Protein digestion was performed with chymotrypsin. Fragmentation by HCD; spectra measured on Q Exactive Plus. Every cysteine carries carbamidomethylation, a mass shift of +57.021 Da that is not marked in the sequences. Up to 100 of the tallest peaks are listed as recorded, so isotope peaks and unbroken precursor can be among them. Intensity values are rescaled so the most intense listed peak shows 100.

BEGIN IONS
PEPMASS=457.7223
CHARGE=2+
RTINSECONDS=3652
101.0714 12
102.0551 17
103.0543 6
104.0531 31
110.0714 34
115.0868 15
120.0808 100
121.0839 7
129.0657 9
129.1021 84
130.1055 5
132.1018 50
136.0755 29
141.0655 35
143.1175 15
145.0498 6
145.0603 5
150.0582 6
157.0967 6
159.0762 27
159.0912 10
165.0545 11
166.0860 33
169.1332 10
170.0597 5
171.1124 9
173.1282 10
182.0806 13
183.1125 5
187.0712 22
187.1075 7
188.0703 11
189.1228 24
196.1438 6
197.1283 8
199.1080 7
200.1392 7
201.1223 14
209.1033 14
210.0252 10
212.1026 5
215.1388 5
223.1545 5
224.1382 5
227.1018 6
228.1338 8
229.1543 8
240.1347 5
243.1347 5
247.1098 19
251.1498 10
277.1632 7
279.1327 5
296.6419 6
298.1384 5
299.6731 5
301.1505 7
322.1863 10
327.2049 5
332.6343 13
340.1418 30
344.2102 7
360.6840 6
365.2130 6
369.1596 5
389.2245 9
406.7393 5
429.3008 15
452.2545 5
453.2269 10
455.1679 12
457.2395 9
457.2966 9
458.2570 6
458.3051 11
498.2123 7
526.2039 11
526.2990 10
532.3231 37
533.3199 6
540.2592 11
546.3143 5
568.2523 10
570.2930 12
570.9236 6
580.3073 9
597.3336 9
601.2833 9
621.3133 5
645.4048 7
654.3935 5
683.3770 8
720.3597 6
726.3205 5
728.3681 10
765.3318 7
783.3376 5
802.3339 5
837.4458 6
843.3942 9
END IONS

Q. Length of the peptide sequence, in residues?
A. 9 residues in total.

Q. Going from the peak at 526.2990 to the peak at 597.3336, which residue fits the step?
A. The residue mass of alanine (A) is 71.0371, which matches the gap of 71.0346.

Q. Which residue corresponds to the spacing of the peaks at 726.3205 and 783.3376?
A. The interval measures 57.0171 and matches glycine (G), residue mass 57.0215.

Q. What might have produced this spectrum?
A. ADMAHISGL
Confidence: 99%
Alternative assignments: none found

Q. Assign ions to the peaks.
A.
104.05 → imm. M
110.07 → imm. H
132.10 → y1
159.08 → a2
171.11 → y2-18
187.07 → b2
189.12 → y2
322.19 → internal AHI
340.14 → internal MAH
453.23 → internal MAHI
455.17 → internal DMAH
498.21 → a5
526.20 → b5
526.30 → y5
597.33 → y6
726.32 → b7
728.37 → y7
765.33 → b8-18
783.34 → b8
843.39 → y8

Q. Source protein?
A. Serine hydroxymethyltransferase, cytosolic (SHMT1, P34896), residues 227 to 235 (not unique: other genes encoding it, 1).

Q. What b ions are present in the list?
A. b2, b5, b7 and b8.

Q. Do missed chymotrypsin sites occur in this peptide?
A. None were missed.